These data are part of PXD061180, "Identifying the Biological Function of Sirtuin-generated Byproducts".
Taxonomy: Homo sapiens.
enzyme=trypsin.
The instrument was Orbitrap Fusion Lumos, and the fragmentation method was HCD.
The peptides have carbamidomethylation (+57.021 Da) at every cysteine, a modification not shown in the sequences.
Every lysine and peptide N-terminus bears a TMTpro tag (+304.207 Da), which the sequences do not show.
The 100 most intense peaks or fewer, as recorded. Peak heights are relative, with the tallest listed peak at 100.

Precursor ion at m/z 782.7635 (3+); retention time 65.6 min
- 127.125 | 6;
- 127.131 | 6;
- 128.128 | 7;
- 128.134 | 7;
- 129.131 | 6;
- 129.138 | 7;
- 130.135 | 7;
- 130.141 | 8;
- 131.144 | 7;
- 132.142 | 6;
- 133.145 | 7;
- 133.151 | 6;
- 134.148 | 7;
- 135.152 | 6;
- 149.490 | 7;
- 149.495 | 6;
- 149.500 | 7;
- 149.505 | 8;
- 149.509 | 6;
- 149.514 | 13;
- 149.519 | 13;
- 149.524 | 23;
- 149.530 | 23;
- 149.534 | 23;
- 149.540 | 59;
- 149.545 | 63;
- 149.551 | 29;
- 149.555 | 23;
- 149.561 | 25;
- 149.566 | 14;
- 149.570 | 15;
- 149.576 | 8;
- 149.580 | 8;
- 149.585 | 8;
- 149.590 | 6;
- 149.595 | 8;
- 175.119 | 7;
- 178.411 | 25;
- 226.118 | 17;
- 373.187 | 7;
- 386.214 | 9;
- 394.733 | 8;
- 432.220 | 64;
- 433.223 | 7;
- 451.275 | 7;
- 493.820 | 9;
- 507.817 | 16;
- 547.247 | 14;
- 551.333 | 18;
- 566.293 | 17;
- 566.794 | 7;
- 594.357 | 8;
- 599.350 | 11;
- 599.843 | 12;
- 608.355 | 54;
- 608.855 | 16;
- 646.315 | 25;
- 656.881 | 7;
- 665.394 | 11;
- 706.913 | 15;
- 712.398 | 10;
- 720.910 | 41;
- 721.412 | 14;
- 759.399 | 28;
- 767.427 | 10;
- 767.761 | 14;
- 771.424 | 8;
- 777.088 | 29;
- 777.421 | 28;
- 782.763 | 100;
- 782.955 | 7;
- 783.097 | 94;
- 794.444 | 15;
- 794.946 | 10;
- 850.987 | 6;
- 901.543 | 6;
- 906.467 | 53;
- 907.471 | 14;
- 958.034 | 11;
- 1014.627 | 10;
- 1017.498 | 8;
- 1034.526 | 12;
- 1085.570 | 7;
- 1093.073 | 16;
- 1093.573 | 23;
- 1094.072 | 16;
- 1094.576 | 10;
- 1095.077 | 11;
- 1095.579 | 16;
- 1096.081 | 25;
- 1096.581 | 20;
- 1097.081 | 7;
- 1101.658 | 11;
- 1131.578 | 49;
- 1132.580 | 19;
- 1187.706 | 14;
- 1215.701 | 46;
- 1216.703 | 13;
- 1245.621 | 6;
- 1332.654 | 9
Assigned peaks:
175.12: y1 +R
432.22: y4 +GAT(fo)
547.25: y5 +D
646.32: y6 +V
759.40: y7 +I
906.47: y8 +F
1034.53: y9 +Q
1131.58: y10 +P
566.29: y10²⁺
1245.62: y11 +N
1332.65: y12 +S
394.73: b4²⁺
901.54: b5 +L
451.28: b5²⁺
1014.63: b6 +L
507.82: b6²⁺
1101.66: b7 +S
551.33: b7²⁺
1215.70: b8 +N
608.36: b8²⁺
656.88: b9²⁺ +P
720.91: b10²⁺ +Q
794.44: b11²⁺ +F
850.99: b12²⁺ +I
958.03: b14²⁺ +VD
1017.50: y9-NH3
599.35: b8-H2O²⁺
599.84: b8-NH3²⁺
712.40: b10-NH3²⁺
1187.71: a8
777.09: p-NH3³⁺
782.76: p³⁺
226.12: internal-PQ
373.19: internal-PQF
127.13: reporter ion
127.13: reporter ion
128.13: reporter ion
128.13: reporter ion
129.13: reporter ion
129.14: reporter ion
130.14: reporter ion
130.14: reporter ion
131.14: reporter ion
132.14: reporter ion
133.15: reporter ion
133.15: reporter ion
134.15: reporter ion
135.15: reporter ion
433.22: y4+i
566.79: y10²⁺+i
608.86: b8²⁺+i
721.41: b10²⁺+i
777.42: p-NH3³⁺+i
783.10: p³⁺+i
794.95: b11²⁺+i
907.47: y8+i
1132.58: y10+i
1216.70: b8+i
Likeliest peptide: RPTELLSNPQFIVDGAT(fo)R [high]
Modifications: formylation on T17; Precursor error: +1.0 ppm; Explained intensity: 62%; Bonds covered: 12 of 17; From protein: Calpain-1 catalytic subunit (CAPN1, P07384); Residues: 87-104; Stretches of unproven order: R1-E4, G15-T17